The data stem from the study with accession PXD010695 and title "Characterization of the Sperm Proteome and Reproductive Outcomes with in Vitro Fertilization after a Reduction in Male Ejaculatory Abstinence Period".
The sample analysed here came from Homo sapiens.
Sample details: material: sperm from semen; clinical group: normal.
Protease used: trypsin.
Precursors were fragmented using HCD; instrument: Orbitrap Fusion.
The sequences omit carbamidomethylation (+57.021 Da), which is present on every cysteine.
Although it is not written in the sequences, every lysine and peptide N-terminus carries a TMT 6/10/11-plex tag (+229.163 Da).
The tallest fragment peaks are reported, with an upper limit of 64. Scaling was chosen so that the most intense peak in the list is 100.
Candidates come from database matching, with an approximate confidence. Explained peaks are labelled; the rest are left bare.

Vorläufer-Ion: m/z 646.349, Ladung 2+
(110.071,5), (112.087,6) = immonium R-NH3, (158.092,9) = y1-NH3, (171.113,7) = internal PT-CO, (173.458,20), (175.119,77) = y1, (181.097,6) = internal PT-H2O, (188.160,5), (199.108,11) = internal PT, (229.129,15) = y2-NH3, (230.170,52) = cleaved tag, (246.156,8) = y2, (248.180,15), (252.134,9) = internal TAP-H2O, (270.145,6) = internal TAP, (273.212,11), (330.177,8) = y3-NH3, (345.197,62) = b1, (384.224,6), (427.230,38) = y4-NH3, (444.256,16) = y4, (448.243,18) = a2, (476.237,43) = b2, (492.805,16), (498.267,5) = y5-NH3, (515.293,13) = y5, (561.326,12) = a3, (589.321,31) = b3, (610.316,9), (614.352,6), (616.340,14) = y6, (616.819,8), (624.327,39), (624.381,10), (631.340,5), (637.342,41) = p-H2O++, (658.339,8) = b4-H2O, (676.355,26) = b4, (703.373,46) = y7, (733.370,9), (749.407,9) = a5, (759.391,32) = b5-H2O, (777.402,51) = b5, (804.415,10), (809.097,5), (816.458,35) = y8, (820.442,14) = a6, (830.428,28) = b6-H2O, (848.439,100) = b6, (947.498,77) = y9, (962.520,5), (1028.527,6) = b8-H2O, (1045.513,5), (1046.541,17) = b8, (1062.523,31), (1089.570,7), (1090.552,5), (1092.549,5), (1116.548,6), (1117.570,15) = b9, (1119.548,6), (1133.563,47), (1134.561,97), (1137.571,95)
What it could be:
- DMLSTAPTAR | 99%
Monoisotopic mass: 1290.6805 Da; Share of listed intensity explained: 66%; Bonds covered: 8 of 9; Protein: Cilia- and flagella-associated protein 57 (CFAP57, Q96MR6); Taxon: Homo sapiens